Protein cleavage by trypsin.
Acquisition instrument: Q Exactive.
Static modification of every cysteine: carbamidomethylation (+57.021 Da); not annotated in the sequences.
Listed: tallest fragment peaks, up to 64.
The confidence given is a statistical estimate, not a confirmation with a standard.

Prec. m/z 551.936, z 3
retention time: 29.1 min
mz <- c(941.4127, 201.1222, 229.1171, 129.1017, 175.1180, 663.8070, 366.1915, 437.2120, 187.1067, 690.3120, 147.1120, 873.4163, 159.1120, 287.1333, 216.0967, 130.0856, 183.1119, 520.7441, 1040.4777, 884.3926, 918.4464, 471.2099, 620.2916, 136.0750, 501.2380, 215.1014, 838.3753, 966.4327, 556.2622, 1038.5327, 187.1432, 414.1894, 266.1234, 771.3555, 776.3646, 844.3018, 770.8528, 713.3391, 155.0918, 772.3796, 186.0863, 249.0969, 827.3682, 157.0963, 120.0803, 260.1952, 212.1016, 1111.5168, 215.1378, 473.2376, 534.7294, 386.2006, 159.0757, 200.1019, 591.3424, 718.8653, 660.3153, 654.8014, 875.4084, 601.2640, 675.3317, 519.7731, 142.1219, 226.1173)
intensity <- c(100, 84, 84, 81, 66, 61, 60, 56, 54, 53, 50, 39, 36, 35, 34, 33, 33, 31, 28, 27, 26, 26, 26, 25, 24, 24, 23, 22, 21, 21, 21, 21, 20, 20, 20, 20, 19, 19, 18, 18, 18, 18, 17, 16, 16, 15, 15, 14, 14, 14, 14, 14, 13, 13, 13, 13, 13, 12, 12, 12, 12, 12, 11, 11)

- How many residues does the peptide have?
  It has 18 residues.

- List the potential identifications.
  IDVSGAAVGGHGGSQGER
Est. probability: 0.99
Competing matches: none in contention

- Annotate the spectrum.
  y1 175.1180, y7 690.3120, y8 827.3682, y8++ 414.1894, y9 884.3926, y10 941.4127, y10++ 471.2099, y11 1040.4777, y11++ 520.7441, y12 1111.5168, y12++ 556.2622, y14++ 620.2916, y15++ 663.8070, y16++ 713.3391, y17++ 770.8528, b2 229.1171, y2-NH3 287.1333, y15-H2O++ 654.8014, a2 201.1222, int VG-CO 129.1017, int VG 157.0963, int VS-CO 159.1120, int QG 186.0863, int VS 187.1067, int GAA 200.1019, int DV 215.1014, int SQ 216.0967, y17++ isotope 771.3555

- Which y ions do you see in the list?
  y1, y7, y8, y9, y10, y11, y12, y14, y15, y16 and y17.